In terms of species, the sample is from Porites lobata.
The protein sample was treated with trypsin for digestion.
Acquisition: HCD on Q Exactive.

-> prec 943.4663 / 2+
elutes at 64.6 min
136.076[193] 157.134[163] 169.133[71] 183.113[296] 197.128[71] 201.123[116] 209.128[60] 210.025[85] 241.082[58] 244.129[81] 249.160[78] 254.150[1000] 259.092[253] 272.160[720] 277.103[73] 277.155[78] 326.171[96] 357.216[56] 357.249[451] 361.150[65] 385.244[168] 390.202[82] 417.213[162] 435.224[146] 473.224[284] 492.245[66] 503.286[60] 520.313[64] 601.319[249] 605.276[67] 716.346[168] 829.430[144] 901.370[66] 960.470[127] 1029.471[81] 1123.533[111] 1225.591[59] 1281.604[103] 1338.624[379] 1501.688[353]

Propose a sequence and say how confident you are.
{"LSAIYGGTYMLDKPVEE": "secure"}

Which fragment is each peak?
y2: 277.103
y4: 473.224
y5: 601.319
y6: 716.346
y7: 829.430
y8: 960.470
y9: 1123.533
y11: 1281.604
y12: 1338.624
y13: 1501.688
b2: 201.123
b3: 272.160
b4: 385.244
y2-H2O: 259.092
b2-H2O: 183.113
b3-H2O: 254.150
a4: 357.249
PV-CO internal: 169.133
PV internal: 197.128
DK internal: 244.129
IY-CO internal: 249.160
IY internal: 277.155
PVE internal: 326.171
LDK internal: 357.216
SAIY internal: 435.224
Y immonium: 136.076

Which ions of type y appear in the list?
y2, y4, y5, y6, y7, y8, y9, y11, y12 and y13.

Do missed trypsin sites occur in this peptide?
It has none.